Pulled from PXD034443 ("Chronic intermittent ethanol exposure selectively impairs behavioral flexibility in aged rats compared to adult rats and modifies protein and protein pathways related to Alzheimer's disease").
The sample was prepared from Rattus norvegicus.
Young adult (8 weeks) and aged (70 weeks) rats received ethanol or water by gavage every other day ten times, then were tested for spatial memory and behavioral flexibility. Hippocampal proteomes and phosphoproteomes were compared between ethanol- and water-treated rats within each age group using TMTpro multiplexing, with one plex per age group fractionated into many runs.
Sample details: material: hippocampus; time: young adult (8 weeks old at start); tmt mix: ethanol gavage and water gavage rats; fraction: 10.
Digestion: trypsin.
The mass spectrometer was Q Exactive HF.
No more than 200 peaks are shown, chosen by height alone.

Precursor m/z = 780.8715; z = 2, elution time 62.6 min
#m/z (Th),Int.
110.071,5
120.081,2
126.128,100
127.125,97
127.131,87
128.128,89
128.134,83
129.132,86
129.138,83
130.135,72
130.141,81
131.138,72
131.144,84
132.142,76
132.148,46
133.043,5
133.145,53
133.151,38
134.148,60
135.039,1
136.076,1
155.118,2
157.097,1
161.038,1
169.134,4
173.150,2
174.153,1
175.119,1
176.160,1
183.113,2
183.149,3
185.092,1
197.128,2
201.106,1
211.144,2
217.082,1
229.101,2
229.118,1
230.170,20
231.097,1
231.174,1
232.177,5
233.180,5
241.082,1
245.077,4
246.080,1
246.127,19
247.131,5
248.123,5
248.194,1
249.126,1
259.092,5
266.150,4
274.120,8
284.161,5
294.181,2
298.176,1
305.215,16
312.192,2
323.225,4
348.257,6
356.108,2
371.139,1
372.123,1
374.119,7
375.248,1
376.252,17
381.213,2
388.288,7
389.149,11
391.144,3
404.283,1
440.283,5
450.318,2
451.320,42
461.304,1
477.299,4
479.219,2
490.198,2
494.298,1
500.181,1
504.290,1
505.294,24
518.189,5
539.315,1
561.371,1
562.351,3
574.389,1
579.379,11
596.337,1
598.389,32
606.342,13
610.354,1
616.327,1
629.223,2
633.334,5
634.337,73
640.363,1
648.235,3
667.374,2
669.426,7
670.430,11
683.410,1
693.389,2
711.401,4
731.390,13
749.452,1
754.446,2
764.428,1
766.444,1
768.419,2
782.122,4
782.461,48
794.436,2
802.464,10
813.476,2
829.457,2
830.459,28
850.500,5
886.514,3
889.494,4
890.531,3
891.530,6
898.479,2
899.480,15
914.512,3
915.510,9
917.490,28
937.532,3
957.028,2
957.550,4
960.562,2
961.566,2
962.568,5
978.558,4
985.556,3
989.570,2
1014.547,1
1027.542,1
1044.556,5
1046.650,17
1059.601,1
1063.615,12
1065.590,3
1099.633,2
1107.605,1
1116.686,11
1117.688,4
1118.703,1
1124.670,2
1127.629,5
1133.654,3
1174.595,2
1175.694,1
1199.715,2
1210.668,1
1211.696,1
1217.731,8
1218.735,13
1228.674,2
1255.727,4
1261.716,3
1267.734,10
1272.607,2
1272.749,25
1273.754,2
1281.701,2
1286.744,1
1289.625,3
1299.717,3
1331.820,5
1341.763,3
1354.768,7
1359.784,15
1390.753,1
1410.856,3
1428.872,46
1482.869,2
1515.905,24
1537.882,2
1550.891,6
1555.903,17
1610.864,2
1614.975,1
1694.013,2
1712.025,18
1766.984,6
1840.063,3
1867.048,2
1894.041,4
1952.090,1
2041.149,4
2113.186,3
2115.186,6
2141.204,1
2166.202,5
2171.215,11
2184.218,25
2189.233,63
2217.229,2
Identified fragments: Imm-F 120.08, tag reporter 126.13, tag reporter 127.13, tag reporter 127.13, tag reporter 128.13, tag reporter 128.13, tag reporter 129.13, tag reporter 129.14, tag reporter 130.14, tag reporter 130.14, tag reporter 131.14, tag reporter 131.14, tag reporter 132.14, tag reporter 132.15, Imm-C(cam) 133.04, tag reporter 133.15, tag reporter 133.15, tag reporter 134.15, a2 246.13, a2 isotope 247.13, b2 274.12, whole tag 305.22, b3-18 371.14, b3 389.15, y1 451.32, a4 490.20, b4-18 500.18, b4 518.19, y2 598.39, b5-18 629.22, y3 669.43, y4-17 766.44, y5 914.51
Interpretation: C[+57.0215]LDEEMNAFK[+304.2071] - 85%
PTMs: carbamidomethylation on C1 and a TMTpro tag on K10
Molecular formula: C60[13C]7H106N14[15N]2O22S2
Calculated mass: 1559.7285 Da
Error: -0.0 ppm
Intensity explained: 58%
Backbone bonds with an ion: 7 of 9
From protein: Septin (Septin6, A0A8I6AA08)
Taxon: Rattus norvegicus
Precursor neutral mass: 1559.728 Da
Order taken from the database: C1-L2, M6-N7